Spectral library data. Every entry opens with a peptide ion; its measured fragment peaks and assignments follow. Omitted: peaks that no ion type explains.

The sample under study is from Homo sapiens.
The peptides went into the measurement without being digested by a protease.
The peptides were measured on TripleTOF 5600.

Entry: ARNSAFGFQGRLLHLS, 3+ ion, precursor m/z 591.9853
[110.071, 43] "imm. H"
[120.079, 12] "imm. F"
[201.122, 15] "y_2-H2O"
[429.225, 6] "b_4"
[500.258, 6] "b_5"
[704.351, 6] "b_7"
[778.413, 27] "b_14(2+)"
[851.415, 9] "b_8"
[961.474, 10] "b_9-H2O"
[1036.496, 7] "b_10"
[1192.590, 16] "b_11"
[1277.688, 6] "a_12"
[1305.688, 11] "b_12"
[1390.773, 24] "a_13"
[1418.766, 48] "b_13"
[1555.842, 51] "b_14"
[1668.902, 10] "b_15"
[1773.939, 100] "prec"
Probability correct: 0.99

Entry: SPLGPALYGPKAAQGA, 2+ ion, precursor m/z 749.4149
[157.101, 22] "a_2"
[185.098, 22] "b_2"
[226.118, 24] "internal-GPA"
[268.170, 13] "internal-PLG"
[280.168, 59] "b_3-H2O"
[282.186, 13] "internal-PAL"
[283.181, 20] "internal-GPK"
[298.174, 13] "b_3"
[355.200, 27] "b_4"
[446.246, 12] "internal-YGPK"
[505.276, 13] "b_6-H2O"
[523.291, 12] "b_6"
[553.317, 14] "internal-PKAAQG"
[636.379, 30] "b_7"
[642.381, 15] "y_7"
[699.379, 45] "y_8"
[799.446, 25] "b_8"
[862.443, 27] "y_9"
[975.554, 23] "y_10"
[1046.584, 14] "y_11"
[1143.610, 39] "y_12"
[1200.637, 60] "y_13"
[1223.693, 15] "b_13"
[1313.730, 15] "y_14"
[1497.824, 100] "prec"
Probability correct: 0.99